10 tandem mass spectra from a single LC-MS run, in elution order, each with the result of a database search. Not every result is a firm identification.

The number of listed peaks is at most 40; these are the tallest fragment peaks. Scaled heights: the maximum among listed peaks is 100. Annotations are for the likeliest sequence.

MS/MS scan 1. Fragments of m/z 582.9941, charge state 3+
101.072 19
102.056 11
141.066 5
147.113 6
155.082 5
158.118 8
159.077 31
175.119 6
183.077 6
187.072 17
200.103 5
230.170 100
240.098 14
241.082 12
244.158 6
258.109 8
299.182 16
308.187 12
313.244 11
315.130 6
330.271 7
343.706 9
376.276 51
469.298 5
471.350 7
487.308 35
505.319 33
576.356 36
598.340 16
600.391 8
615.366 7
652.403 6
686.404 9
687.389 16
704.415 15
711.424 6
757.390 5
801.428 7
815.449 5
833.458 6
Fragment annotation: 101.07 [imm(Q)], 102.06 [imm(E)], 159.08 [a2], 187.07 [b2], 200.10 [AQ internal], 230.17 [cleaved tag], 240.10 [QE-H2O internal], 244.16 [y2-H2O 2+], 258.11 [QE internal], 315.13 [b3], 343.71 [y4-H2O 2+], 376.28 [y1], 471.35 [K(tmt)L internal], 487.31 [y2-H2O], 505.32 [y2], 576.36 [y3], 600.39 [EK(tmt)L internal], 615.37 [QEK(tmt) internal], 652.40 [y7 2+], 686.40 [y4-H2O], 687.39 [y4-NH3], 704.42 [y4], 801.43 [b5], 815.45 [y5-H2O], 833.46 [y5]
Call: DAQEK(tmt)LEQAEK(tmt), probability 0.99
Calculated monoisotopic mass: 1745.9565 Da | Precursor error: +2.3 ppm | Bond coverage: 9 of 10 | Organism: Mus musculus | Order taken from the database: D1-A2

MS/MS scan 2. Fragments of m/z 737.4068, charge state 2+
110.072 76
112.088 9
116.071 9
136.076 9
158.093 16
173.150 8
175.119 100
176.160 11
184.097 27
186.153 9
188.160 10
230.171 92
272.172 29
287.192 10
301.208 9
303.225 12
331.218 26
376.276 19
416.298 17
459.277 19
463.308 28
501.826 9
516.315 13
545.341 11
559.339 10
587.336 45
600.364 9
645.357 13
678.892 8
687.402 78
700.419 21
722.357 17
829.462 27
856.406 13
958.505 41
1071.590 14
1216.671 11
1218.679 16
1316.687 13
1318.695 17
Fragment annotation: 112.09 [imm(R-NH3)], 158.09 [y1-NH3], 175.12 [y1], 230.17 [cleaved tag], 303.23 [a1], 331.22 [b1], 459.28 [b2], 516.32 [y3], 559.34 [a3], 587.34 [b3], 645.36 [y4], 700.42 [b4], 829.46 [b5], 958.51 [b6], 1071.59 [b7]
Call: (tmt)-TQQIEELK(succ)R, probability 0.45; (tmt)-TQQLEELK(succ)R, probability 0.45

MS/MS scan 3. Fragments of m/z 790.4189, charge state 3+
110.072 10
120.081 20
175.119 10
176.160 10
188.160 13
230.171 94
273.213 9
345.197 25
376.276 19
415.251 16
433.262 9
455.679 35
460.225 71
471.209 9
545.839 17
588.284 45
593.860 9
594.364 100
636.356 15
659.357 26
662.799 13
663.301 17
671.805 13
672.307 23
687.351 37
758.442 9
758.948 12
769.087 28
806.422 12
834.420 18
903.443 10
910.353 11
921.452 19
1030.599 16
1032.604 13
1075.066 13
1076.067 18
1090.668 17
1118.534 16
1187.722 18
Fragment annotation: 120.08 [imm(F)], 230.17 [cleaved tag], 345.20 [b1], 376.28 [y1], 460.23 [b2], 545.84 [y5 2+], 588.28 [b3], 594.36 [y6 2+], 636.36 [y3], 659.36 [a4], 687.35 [b4], 769.09 [prec-CH4SO 3+], 806.42 [a5], 834.42 [b5], 903.44 [b6-H2O], 921.45 [b6], 1090.67 [y5], 1118.53 [b8-CH4SO], 1187.72 [y6]
Call: (tmt)-DDQVFSM(ox)NPPK(tmt)YD(-h2o)K(tmt), probability 0.90
Calculated monoisotopic mass: 2368.2342 Da | Precursor error: +0.3 ppm | Bond coverage: 10 of 13 | Organism: Mus musculus | Order taken from the database: M7-N8, P10-K11, Y12-D13

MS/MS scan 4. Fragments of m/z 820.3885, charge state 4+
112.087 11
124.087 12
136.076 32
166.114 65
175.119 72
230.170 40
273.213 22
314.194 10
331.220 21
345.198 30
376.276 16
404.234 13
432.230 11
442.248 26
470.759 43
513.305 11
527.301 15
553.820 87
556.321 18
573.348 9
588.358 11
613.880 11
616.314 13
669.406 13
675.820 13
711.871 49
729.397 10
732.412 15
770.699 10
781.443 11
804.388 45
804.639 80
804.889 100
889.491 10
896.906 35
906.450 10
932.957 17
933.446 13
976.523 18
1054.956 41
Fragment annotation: 112.09 [imm(R-NH3)], 136.08 [imm(Y)], 166.11 [y2 2+], 175.12 [y1], 230.17 [cleaved tag], 314.19 [y2-NH3], 331.22 [y2], 345.20 [b1], 404.23 [a2], 432.23 [b2], 442.25 [y3-H2O], 553.82 [y9 2+], 556.32 [y4-NH3], 573.35 [y4], 616.31 [b4-CH4SO], 669.41 [y5-NH3], 675.82 [y23 4+], 711.87 [y13 2+], 729.40 [b5-CH4SO], 804.39 [prec-CH4SO 4+], 804.64 [prec-CH4SO 4+ iso1], 804.89 [prec-CH4SO 4+ iso2], 889.49 [y7-NH3], 932.96 [y17 2+], 976.52 [y8-NH3]
Call: (tmt)-DSM(ox)TLC(cam)W(diox)SRPETDGGSDISGYIIERR, probability 0.35

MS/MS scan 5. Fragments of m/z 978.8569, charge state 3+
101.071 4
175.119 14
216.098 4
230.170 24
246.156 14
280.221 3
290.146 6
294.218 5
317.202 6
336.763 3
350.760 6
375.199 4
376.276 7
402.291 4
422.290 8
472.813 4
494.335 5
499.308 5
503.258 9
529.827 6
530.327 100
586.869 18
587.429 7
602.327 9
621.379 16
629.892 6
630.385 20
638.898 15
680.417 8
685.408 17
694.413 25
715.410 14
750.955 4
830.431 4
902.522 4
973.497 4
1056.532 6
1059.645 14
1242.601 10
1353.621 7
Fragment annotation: 101.07 [imm(Q)], 175.12 [y1], 216.10 [SQ internal], 230.17 [cleaved tag], 246.16 [y2], 294.22 [b1 2+], 350.76 [b2 2+], 375.20 [y3], 422.29 [b3 2+], 472.81 [b4 2+], 503.26 [y4], 530.33 [b5 2+], 586.87 [b6 2+], 587.43 [b1], 602.33 [y5], 621.38 [b7-H2O 2+], 630.39 [b7 2+], 685.41 [b8-H2O 2+], 694.41 [b8 2+], 715.41 [y6], 750.96 [b9 2+], 830.43 [y7], 973.50 [y8], 1056.53 [y9-CH4SO], 1059.65 [b5], 1242.60 [y11-CH4SO]
Call: (tmt)-K(tmt)LE(me)TDISQIQGEM(ox)E(me)DIVQEAR, probability 0.80; (tmt)-K(tmt)LE(me)TDISQIQGE(me)M(ox)EDIVQEAR, probability 0.05

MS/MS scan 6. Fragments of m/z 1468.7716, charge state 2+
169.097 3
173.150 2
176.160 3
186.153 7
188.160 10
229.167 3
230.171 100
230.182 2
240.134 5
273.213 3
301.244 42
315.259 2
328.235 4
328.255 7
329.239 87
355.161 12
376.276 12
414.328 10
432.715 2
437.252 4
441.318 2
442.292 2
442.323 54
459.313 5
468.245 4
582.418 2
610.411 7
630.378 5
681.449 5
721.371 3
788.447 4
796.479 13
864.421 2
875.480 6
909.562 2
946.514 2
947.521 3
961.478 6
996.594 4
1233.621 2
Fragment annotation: 169.10 [PA internal], 230.17 [cleaved tag], 240.13 [PAA internal], 301.24 [a1], 329.24 [b1], 355.16 [PAAD internal], 376.28 [y1], 414.33 [a2], 442.32 [b2], 459.31 [y2-CH4SO], 468.25 [PAADL internal], 582.42 [a4], 610.41 [b4], 630.38 [y4-CH4SO], 681.45 [b5], 788.45 [y6-CH4SO], 796.48 [b6], 875.48 [y7-CH4SO], 909.56 [b7], 946.51 [y8-CH4SO], 996.59 [b8]
Call: (tmt)-VIPAADLSEQISTAGTE(me)ASGTGNM(ox)K(tmt), probability 0.20; (tmt)-VIPAADLSE(me)QISTAGTEASGTGNM(ox)K(tmt), probability 0.15

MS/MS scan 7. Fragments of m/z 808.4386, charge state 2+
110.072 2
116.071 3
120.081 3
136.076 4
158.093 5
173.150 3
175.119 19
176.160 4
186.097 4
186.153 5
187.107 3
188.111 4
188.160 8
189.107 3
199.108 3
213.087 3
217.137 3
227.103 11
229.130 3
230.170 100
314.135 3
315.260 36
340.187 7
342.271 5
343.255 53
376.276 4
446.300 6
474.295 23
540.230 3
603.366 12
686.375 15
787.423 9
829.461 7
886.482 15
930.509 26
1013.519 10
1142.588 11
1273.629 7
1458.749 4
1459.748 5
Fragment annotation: 158.09 [y1-NH3], 175.12 [y1], 199.11 [TP internal], 213.09 [PD internal], 227.10 [PE internal], 229.13 [y2-NH3], 230.17 [cleaved tag], 314.14 [PDT internal], 315.26 [a1], 340.19 [PEI internal], 343.26 [b1], 446.30 [a2], 474.30 [b2], 540.23 [PDTPE internal], 603.37 [y5], 686.38 [b4], 787.42 [b5], 829.46 [y7], 930.51 [y8], 1013.52 [b7], 1142.59 [y10], 1273.63 [y11]
Call: (tmt)-IMPDTPEIMLAR, probability 0.99
Calculated monoisotopic mass: 1614.8676 Da | Precursor error: -3.1 ppm | Bond coverage: 6 of 11 | Organism: Mus musculus | Order taken from the database: P3-D4, P6-E7, I8-A11

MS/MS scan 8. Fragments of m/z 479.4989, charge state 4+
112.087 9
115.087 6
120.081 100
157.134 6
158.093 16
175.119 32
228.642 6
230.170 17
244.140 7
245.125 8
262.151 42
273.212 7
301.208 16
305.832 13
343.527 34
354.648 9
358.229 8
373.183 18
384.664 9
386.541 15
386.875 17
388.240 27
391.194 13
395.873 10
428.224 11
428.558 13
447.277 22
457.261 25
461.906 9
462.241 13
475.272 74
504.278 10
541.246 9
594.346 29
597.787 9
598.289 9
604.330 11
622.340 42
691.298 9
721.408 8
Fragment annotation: 112.09 [imm(R-NH3)], 120.08 [imm(F)], 158.09 [y1-NH3], 175.12 [y1], 230.17 [cleaved tag], 244.14 [y2-H2O], 245.13 [y2-NH3], 262.15 [y2], 273.21 [a1], 301.21 [b1], 373.18 [y3-H2O], 388.24 [b2], 391.19 [y3], 447.28 [a3], 457.26 [b3-H2O], 475.27 [b3], 504.28 [y4], 541.25 [y9 2+], 594.35 [a4], 597.79 [y10 2+], 598.29 [y10 2+ iso1], 604.33 [b4-H2O], 622.34 [b4], 721.41 [b5]
Call: (tmt)-ASSFVLALEPELESR and a calcium ion in place of two protons (+37.947 Da), position not fixed by the fragments, probability 0.90
Organism: Mus musculus

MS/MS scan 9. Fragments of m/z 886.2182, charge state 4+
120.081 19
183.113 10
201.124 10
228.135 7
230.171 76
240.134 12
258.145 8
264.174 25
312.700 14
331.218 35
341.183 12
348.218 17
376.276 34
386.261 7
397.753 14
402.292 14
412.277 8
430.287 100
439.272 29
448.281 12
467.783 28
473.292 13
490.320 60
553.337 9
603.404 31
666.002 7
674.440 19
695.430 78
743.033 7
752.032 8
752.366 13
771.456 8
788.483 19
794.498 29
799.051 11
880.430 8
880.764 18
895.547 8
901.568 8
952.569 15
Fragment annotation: 230.17 [cleaved tag], 376.28 [y1], 695.43 [b5], 794.50 [b6], 895.55 [b7]
Call: (tmt)-GTPLPVTPEM(ox)ERVK(succ)HNQEN(deam)ISSVLYK(tmt), probability 0.15; (tmt)-GTPLPVTPEM(ox)ERVK(succ)HN(deam)QENISSVLYK(tmt), probability 0.15

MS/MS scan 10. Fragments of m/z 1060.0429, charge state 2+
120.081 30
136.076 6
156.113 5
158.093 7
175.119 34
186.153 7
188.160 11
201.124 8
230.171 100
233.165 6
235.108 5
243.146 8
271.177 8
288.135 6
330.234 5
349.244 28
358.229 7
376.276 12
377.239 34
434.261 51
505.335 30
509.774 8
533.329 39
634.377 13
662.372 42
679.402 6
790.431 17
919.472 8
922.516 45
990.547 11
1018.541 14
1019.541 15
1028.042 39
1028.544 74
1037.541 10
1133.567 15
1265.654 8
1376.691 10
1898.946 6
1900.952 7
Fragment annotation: no assignments
Call: unassigned

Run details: The sample was taken from Mus musculus. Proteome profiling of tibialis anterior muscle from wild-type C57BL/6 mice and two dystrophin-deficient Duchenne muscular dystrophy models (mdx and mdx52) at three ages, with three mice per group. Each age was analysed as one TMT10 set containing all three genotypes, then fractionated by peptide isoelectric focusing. Muscle cryosections lysed in SDS, filter-aided digestion with trypsin, TMT10plex labelling, IPG-IEF pH 3.7-4.9 peptide fractionation; nanoLC C18 with DMSO/formic acid gradient, Q Exactive data-dependent top-5 HCD. Conditions of this sample: strain: C57BL/6 background; material: tibialis anterior muscle; health: mixed: healthy and Duchenne muscular dystrophy models; multiplexed genotypes: wild type, mdx, mdx52 (3 mice each); fraction: IEF fraction 37. Cleaved with trypsin. Spectra were acquired by HCD fragmentation; the instrument was Q Exactive.